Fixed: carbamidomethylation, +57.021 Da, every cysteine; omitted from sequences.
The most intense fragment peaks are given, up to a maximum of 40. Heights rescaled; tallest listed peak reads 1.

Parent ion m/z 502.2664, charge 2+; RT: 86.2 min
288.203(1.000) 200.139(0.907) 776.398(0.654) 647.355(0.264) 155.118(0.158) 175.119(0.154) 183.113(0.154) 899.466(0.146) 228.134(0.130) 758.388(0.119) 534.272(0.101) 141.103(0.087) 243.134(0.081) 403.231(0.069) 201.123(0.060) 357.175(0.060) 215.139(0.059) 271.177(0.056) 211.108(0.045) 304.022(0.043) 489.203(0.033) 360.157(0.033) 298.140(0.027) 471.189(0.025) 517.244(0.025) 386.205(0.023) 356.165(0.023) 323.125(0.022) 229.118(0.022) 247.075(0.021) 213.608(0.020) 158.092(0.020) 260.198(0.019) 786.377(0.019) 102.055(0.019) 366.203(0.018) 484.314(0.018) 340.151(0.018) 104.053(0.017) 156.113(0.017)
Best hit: NIELMDIR - 0.99
Theoretical neutral mass: 1002.5168 Da
Intensity explained: 83%
Observed mass: 1002.518 Da
Fragment assignments: 102.055 -> E immonium; 104.053 -> M immonium; 158.092 -> y1-NH3; 175.119 -> y1; 200.139 -> a2; 201.123 -> DI-CO internal; 211.108 -> b2-NH3; 215.139 -> IE-CO internal; 228.134 -> b2; 229.118 -> DI internal; 243.134 -> IE internal; 247.075 -> MD internal; 271.177 -> y2-NH3; 288.203 -> y2; 340.151 -> b3-NH3; 357.175 -> b3; 360.157 -> LMD internal; 386.205 -> y3-NH3; 403.231 -> y3; 489.203 -> ELMD internal; 517.244 -> y4-NH3; 534.272 -> y4; 647.355 -> y5; 758.388 -> y6-H2O; 776.398 -> y6

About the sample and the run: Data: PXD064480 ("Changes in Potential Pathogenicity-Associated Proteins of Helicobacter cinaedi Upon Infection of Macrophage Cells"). Sample species: Helicobacter cinaedi CCUG 18818 = ATCC BAA-847. Digestion was done with trypsin. Acquisition instrument: Q Exactive HF.